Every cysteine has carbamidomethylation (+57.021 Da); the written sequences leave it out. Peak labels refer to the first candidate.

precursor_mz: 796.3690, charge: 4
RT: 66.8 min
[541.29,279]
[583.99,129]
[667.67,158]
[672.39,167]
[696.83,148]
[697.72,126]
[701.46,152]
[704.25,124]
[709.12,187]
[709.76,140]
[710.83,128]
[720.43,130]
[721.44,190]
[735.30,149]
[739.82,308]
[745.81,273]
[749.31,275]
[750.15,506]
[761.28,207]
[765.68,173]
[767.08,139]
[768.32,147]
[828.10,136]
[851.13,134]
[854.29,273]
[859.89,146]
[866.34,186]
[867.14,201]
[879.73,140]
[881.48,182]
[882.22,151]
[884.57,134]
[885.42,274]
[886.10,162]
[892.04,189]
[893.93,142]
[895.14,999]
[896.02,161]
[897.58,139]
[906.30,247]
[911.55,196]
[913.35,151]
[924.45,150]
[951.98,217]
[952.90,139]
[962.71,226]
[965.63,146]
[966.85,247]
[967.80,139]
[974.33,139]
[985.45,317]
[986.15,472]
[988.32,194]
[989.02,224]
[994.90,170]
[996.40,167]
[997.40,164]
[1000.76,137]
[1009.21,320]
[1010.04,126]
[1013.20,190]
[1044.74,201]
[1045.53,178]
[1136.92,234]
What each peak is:
541.29,y5
701.46,y6 +C
911.55,y8 +PL
866.34,y14++
895.14,y15++ +G
1009.21,y17++ +DL
1044.74,y18++ +A
996.40,b9
985.45,b18-H2O++
Top candidate: ALIDM[Oxidation]YSEGVADLGEM[Dioxidation]IMHFPLCPPAEK
How sure: doubtful
Lower-ranked matches: ALIDM[Oxidation]YSEGVADLGEMIM[Dioxidation]HFPLCPPAEK (doubtful)
The fragments leave the site open.
Measured neutral mass: 3181.447 Da

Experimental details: This sample is of Bos taurus origin. Experimental condition: material: granulosa cells; setting: small antral follicles 3-6 mm; extract: SDS-PAGE 10 bands, in-gel trypsin digest. Proteolysis was carried out with trypsin. The peptides were measured on LTQ Orbitrap Velos. Fragment tolerance: 0.5 m/z.